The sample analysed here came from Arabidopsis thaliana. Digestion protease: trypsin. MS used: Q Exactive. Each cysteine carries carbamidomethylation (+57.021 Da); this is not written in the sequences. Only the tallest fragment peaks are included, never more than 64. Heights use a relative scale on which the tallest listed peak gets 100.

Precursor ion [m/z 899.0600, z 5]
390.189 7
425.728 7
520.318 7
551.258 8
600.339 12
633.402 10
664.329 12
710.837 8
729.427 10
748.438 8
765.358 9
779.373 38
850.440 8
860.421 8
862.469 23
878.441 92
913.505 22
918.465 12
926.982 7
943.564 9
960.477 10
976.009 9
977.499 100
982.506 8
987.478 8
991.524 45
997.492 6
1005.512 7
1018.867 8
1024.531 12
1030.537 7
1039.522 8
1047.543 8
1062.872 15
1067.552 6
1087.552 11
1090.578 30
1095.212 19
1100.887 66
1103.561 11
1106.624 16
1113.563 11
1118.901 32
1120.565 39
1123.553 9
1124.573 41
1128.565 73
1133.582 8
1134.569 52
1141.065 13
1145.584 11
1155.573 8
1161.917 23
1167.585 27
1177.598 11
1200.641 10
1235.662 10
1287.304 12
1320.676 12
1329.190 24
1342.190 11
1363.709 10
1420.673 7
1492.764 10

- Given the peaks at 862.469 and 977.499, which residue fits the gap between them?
  The step is 115.030; aspartate (D) has residue mass 115.027 and matches it.

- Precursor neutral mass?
  Neutral mass: 4490.264 Da; formula: (m/z − 1.00728) × 5.

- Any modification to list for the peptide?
  Yes. What should be reported: oxidation on M37.

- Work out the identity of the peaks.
  520.318 -> y_4, 633.402 -> y_5, 748.438 -> y_6, 862.469 -> y_7, 977.499 -> y_8, 1090.578 -> y_9, 1342.190 -> y_24++, 1024.531 -> y_27+++, 1067.552 -> y_28+++, 1124.573 -> y_30+++, 1167.585 -> y_31+++, 551.258 -> b_5, 779.373 -> b_7, 390.189 -> b_7++, 878.441 -> b_8, 991.524 -> b_9, 1120.565 -> b_10, 1177.598 -> b_11, 1420.673 -> b_13, 710.837 -> b_13++, 997.492 -> b_18++, 1329.190 -> b_24++, 1062.872 -> b_29+++, 1100.887 -> b_30+++, 1134.569 -> b_31+++, 913.505 -> y_8-CH4SO, 960.477 -> y_8-NH3, 860.421 -> b_8-H2O, 1320.676 -> b_24-NH3++, 850.440 -> a_8

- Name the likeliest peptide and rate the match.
  LGEHNIDVLEGNEQFINAAKIITHPNFNGNTLDNDIM(+15.99)LIK (firm, 99%)
Another precursor seems to contribute: KVSGEVPWFGIEQEYTLLQQNVK, 3+, precursor 898.14. Ions: 600.339 -> b_6, 729.427 -> y_6, 943.564 -> y_8, 1030.537 -> b_9, 1087.552 -> b_10, 1106.624 -> y_9, 1200.641 -> b_11, 1235.662 -> y_10, 1492.764 -> y_12